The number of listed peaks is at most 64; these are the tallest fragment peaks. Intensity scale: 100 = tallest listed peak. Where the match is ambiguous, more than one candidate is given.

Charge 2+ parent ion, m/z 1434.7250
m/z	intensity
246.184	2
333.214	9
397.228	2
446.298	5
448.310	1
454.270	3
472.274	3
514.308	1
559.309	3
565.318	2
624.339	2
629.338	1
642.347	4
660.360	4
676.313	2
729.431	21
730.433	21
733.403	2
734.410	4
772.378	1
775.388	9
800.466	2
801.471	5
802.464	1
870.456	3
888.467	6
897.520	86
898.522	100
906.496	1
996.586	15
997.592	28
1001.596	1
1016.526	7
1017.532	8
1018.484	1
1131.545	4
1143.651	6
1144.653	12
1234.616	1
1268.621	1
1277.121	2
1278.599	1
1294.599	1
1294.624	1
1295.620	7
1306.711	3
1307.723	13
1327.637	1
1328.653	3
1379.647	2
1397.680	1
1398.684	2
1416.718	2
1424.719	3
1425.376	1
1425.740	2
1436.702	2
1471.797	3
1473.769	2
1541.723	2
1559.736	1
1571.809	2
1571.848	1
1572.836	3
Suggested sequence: unidentified
Measured neutral mass: 2867.435 Da

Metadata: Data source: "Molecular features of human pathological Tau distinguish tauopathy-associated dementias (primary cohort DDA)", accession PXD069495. Material from Homo sapiens was analysed. Sample conditions: material: cerebral cortex; clinical group: Alzheimer disease; extract: sarkosyl-insoluble fraction. Protease: trypsin. These spectra were measured on timsTOF Pro.